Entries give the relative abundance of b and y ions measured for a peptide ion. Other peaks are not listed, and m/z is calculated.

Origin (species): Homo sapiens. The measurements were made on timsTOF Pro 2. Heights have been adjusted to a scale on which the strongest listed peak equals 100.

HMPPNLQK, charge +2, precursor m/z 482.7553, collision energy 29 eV
peak(269.1067, 94) b2; peak(388.2554, 66) y3; peak(577.2551, 68) b5; peak(599.3511, 81) y5; peak(690.3392, 30) b6; peak(696.4039, 100) y6
peak(818.3978, 68) b7

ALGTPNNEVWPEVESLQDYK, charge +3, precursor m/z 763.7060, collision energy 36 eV
peak(310.1761, 33) y2; peak(343.1976, 18) b4; peak(377.1925, 24) y6^2; peak(425.2031, 10) y3; peak(553.2617, 43) y4; peak(554.2933, 10) b6
peak(604.2957, 100) y10^2; peak(666.3457, 25) y5; peak(668.3362, 10) b7; peak(697.3353, 26) y11^2; peak(753.3777, 23) y6; peak(797.3788, 19) b8
peak(811.3909, 10) y13^2; peak(882.4203, 28) y7; peak(896.4472, 43) b9; peak(973.9601, 16) y16^2; peak(981.4888, 12) y8; peak(1082.5265, 18) b10
peak(1110.5314, 17) y9; peak(1207.5841, 27) y10

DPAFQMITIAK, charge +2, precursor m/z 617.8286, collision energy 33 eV
peak(213.0870, 21) b2; peak(218.1499, 39) y2; peak(284.1241, 86) b3; peak(331.2340, 74) y3; peak(431.1925, 100) b4; peak(432.2816, 89) y4
peak(545.3657, 48) y5; peak(559.2511, 45) b5; peak(676.4062, 98) y6; peak(690.2916, 37) b6; peak(803.3756, 36) b7; peak(804.4648, 44) y7
peak(904.4233, 19) b8; peak(951.5332, 60) y8; peak(1022.5703, 48) y9; peak(1088.5446, 25) b10

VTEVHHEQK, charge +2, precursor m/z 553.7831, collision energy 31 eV
peak(275.1714, 42) y2; peak(404.2140, 52) y3; peak(541.2729, 100) y4; peak(566.2933, 34) b5; peak(678.3318, 64) y5; peak(703.3522, 34) b6
peak(777.4002, 64) y6; peak(832.3948, 15) b7; peak(906.4428, 94) y7; peak(960.4534, 54) b8; peak(1007.4905, 16) y8

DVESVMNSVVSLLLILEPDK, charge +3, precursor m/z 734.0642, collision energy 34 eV
peak(344.1452, 97) b3; peak(359.1925, 60) y3; peak(431.1772, 67) b4; peak(470.7893, 100) y8^2; peak(488.2351, 57) y4; peak(530.2457, 37) b5
peak(601.3192, 42) y5; peak(661.2861, 18) b6; peak(714.4033, 40) y6; peak(775.3291, 50) b7; peak(827.4873, 75) y7; peak(1060.4979, 37) b10
peak(1140.6875, 45) y10

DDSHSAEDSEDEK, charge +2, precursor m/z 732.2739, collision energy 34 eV
peak(231.0612, 4) b2; peak(276.1554, 74) y2; peak(318.0932, 4) b3; peak(391.1823, 44) y3; peak(455.1521, 90) b4; peak(520.2249, 19) y4
peak(542.1841, 100) b5; peak(607.2570, 83) y5; peak(613.2213, 36) b6; peak(722.2839, 44) y6; peak(742.2639, 29) b7; peak(851.3265, 50) y7
peak(857.2908, 42) b8; peak(922.3636, 61) y8; peak(944.3228, 7) b9; peak(1009.3956, 69) y9; peak(1073.3654, 18) b10; peak(1146.4546, 14) y10
peak(1188.3923, 31) b11; peak(1317.4349, 13) b12

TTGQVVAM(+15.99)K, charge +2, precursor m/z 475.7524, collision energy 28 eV
peak(294.1482, 55) y2; peak(365.1853, 13) y3; peak(388.1827, 76) b4; peak(464.2537, 100) y4; peak(487.2511, 17) b5; peak(563.3221, 86) y5
peak(586.3195, 51) b6; peak(691.3807, 70) y6; peak(748.4022, 70) y7; peak(849.4499, 41) y8

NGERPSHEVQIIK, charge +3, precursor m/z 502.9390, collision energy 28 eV
peak(321.1537, 92) b6^2; peak(433.7584, 40) y7^2; peak(454.2045, 12) b8^2; peak(457.2154, 31) b4; peak(501.3395, 56) y4; peak(503.7387, 100) b9^2
peak(554.2681, 13) b5; peak(567.7679, 71) b10^2; peak(600.4079, 34) y5; peak(641.3002, 10) b6; peak(680.8521, 68) b12^2; peak(696.8834, 60) y12^2
peak(729.4505, 43) y6

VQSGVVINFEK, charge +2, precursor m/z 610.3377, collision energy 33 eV
peak(228.1343, 58) b2; peak(276.1554, 48) y2; peak(372.1878, 100) b4; peak(423.2238, 48) y3; peak(537.2667, 50) y4; peak(650.3508, 54) y5
peak(848.4876, 70) y7; peak(905.5091, 52) y8; peak(992.5411, 48) y9

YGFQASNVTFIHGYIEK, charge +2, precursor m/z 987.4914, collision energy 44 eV
peak(276.1554, 65) y2; peak(368.1605, 54) b3; peak(389.2395, 100) y3; peak(496.2191, 67) b4; peak(552.3028, 15) y4; peak(567.2562, 26) b5
peak(609.3243, 46) y5; peak(654.2882, 49) b6; peak(746.3832, 49) y6; peak(859.4672, 18) y7; peak(867.3995, 44) b8; peak(1006.5356, 53) y8
peak(1107.5834, 40) y9

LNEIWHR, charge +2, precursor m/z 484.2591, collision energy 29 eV
peak(228.1343, 25) b2; peak(312.1779, 25) y2; peak(357.1768, 48) b3; peak(470.2609, 10) b4; peak(498.2572, 51) y3; peak(611.3412, 95) y4
peak(740.3839, 100) y5; peak(854.4268, 81) y6

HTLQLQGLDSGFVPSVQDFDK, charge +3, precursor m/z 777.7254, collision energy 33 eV
peak(446.2560, 100) b8^2; peak(468.2271, 80) y8^2; peak(480.2565, 47) b4; peak(517.7613, 55) y9^2; peak(524.2351, 55) y4; peak(575.7962, 92) b11^2
peak(593.3406, 78) b5; peak(649.3304, 83) b12^2; peak(698.8646, 73) b13^2; peak(721.3992, 16) b6; peak(751.3621, 58) y6; peak(891.5047, 19) b8
peak(935.4469, 36) y8; peak(1034.5153, 17) y9; peak(1035.5182, 44) b19^2; peak(1150.5851, 73) b11; peak(1396.7219, 19) b13

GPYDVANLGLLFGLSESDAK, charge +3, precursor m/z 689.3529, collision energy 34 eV
peak(218.1499, 44) y2; peak(318.1448, 55) b3; peak(333.1768, 10) y3; peak(420.2089, 25) y4; peak(433.1718, 44) b4; peak(477.2324, 55) y9^2
peak(532.2402, 54) b5; peak(549.2515, 20) y5; peak(603.2773, 24) b6; peak(636.2835, 54) y6; peak(717.3203, 42) b7; peak(749.3676, 100) y7
peak(806.3890, 96) y8; peak(887.4258, 44) b9; peak(953.4575, 66) y9; peak(1000.5098, 41) b10; peak(1066.5415, 9) y10; peak(1113.5939, 11) b11